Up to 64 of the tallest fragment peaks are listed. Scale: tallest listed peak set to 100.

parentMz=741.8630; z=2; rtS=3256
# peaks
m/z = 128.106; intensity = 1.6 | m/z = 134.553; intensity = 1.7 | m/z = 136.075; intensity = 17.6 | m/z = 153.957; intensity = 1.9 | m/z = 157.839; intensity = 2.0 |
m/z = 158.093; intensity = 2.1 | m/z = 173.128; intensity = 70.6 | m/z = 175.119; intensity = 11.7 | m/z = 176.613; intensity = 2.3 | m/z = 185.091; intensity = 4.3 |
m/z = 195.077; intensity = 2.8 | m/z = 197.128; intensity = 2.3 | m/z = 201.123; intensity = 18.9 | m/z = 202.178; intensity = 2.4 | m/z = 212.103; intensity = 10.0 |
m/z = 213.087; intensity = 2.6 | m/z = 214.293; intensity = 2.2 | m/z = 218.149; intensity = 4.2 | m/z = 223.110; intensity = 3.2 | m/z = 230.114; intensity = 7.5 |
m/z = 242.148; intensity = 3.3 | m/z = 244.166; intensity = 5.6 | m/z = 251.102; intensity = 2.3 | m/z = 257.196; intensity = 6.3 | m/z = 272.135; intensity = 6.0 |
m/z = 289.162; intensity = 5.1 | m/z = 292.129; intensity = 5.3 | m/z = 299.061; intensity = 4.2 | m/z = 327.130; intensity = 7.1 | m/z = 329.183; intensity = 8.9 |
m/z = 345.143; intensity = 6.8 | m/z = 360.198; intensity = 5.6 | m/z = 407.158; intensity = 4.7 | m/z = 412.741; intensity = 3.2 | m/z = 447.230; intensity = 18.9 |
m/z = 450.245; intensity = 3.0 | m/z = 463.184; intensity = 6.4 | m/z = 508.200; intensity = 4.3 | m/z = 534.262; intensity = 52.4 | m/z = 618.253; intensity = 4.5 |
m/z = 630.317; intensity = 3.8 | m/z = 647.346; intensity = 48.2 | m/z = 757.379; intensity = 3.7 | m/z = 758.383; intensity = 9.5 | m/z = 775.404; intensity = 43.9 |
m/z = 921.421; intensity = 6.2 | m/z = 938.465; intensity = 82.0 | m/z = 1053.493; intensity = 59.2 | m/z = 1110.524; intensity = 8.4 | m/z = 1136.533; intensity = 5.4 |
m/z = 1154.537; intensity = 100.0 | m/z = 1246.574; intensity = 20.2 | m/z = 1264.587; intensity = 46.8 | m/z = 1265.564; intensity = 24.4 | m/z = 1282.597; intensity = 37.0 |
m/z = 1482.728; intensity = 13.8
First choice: SIQTDYQLSSANR
Est. probability: 0.99
Close rivals: none close
Mods: none | Chemical formula: C61H99N19O24 | Theoretical neutral mass: 1481.7110 Da | Bond coverage: 11 of 12 | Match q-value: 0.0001 | Protein match: Serpin domain-containing protein (g.21257, A0A1B6GCF0) | Position in protein: 139-151 | Observed mass: 1481.711 Da
Explained peaks: 175.119 y1, 289.162 y2, 360.198 y3, 447.230 y4, 534.262 y5, 647.346 y6, 775.404 y7, 938.465 y8, 1053.493 y9, 1154.537 y10, 1282.597 y11, 201.123 b2, 329.183 b3, 158.093 y1-NH3, 272.135 y2-NH3, 630.317 y6-NH3, 758.383 y7-NH3, 1136.533 y10-H2O, 1264.587 y11-H2O, 1265.564 y11-NH3, 173.128 a2, 212.103 int. QT-H2O, 230.114 int. QT, 242.148 int. IQ, 292.129 int. YQ, 327.130 int. QTD-H2O, 345.143 int. QTD, 407.158 int. DYQ, 508.200 int. QTDY, 136.075 immonium Y

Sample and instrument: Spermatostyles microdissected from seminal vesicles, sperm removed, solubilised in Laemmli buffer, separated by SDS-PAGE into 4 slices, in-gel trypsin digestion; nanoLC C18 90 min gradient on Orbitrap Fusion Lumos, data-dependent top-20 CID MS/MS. Sample conditions: organism: Cuerna striata; material: spermatostyles (pooled from several males); extract: SDS-PAGE gel slice, in-gel tryptic digest; fraction: gel slice 3. The protease used was trypsin. The experiment used Orbitrap Fusion Lumos as its mass spectrometer.